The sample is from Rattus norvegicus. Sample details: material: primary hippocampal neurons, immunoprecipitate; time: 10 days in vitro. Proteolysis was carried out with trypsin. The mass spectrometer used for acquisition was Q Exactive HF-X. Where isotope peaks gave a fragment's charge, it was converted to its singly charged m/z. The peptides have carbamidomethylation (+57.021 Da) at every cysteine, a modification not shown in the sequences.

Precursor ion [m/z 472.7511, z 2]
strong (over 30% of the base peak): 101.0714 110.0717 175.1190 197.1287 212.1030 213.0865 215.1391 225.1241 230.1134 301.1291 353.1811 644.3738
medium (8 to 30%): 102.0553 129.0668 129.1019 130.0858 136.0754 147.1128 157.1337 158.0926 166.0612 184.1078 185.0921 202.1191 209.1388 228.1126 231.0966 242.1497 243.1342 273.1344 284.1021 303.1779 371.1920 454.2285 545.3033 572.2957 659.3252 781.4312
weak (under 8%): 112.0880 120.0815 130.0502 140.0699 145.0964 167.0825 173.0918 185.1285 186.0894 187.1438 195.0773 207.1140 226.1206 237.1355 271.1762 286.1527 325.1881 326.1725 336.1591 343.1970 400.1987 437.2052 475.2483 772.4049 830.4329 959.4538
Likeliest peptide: YHVLEQR
Assignment confidence: near certain, 99%
Mods: none | Formula: C42H65N13O12 | Theoretical neutral mass: 943.4876 Da | Error: +0.1 ppm | Bond coverage: 5 of 6 | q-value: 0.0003 | Order not shown by the fragments: L4-E5
Peak assignments: 101.0714 (Q immonium); 102.0553 (E immonium); 110.0717 (H immonium); 112.0880 (R-NH3 immonium); 136.0754 (Y immonium); 158.0926 (y1-NH3); 175.1190 (y1); 273.1344 (a2); 286.1527 (y2-NH3); 301.1291 (b2); 303.1779 (y2); 353.1811 (internal LEQ-H2O); 371.1920 (internal LEQ); 400.1987 (b3); 545.3033 (y4); 644.3738 (y5); 781.4312 (y6)